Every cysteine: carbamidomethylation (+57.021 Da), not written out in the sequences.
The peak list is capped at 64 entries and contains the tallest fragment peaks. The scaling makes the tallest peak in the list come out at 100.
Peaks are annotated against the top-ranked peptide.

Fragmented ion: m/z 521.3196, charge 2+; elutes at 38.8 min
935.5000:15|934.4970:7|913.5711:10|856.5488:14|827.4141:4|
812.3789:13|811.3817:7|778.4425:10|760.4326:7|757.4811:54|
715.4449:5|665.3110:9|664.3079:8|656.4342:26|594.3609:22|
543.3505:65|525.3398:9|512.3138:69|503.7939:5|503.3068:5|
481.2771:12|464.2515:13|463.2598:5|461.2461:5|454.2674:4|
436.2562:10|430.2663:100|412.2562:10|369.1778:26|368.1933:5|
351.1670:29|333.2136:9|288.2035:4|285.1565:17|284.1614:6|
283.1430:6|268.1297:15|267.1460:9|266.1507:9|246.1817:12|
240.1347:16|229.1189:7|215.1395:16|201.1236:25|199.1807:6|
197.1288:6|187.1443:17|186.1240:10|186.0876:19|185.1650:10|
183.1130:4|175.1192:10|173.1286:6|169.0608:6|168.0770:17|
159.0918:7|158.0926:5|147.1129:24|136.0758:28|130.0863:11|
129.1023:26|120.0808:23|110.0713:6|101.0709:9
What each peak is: 101.0709 (a1+) | 129.1023 (y1-H2O+) | 130.0863 (y1-NH3+) | 147.1129 (y1+) | 158.0926 (a2+) | 168.0770 (b2-H2O+) | 169.0608 (b2-NH3+) | 173.1286 (VT-CO internal) | 183.1130 (VT-H2O internal) | 186.0876 (b2+) | 187.1443 (TI-CO internal) | 197.1288 (TI-H2O internal) | 201.1236 (VT internal) | 215.1395 (TI internal) | 246.1817 (y2+) | 266.1507 (PSV-H2O internal) | 267.1460 (b3-H2O+) | 268.1297 (b3-NH3+) | 284.1614 (PSV internal) | 285.1565 (b3+) | 333.2136 (y3+) | 368.1933 (b4-H2O+) | 369.1778 (b4-NH3+) | 412.2562 (y4-H2O+) | 430.2663 (y4+) | 481.2771 (b5-H2O+) | 512.3138 (p-H2O++) | 525.3398 (y5-H2O+) | 543.3505 (y5+) | 594.3609 (b6-H2O+) | 656.4342 (y6+) | 757.4811 (y7+) | 778.4425 (b8-H2O+) | 856.5488 (y8+) | 913.5711 (y9+)
First choice: QGVTILPSVK (99%)
Modifications: none
Elemental formula: C47H84N12O14
Monoisotopic mass: 1040.6230 Da
Precursor mass error: +1.6 ppm
Backbone bonds with an ion: 9 of 9
Order not shown by the fragments: none

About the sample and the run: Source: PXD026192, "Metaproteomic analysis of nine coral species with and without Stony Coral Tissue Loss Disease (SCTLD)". Sample details: organism: Meandrina meandrites; material: coral nubbin (tissue with skeleton). Proteins were cut into peptides with trypsin. Acquisition was done on Orbitrap Fusion Lumos.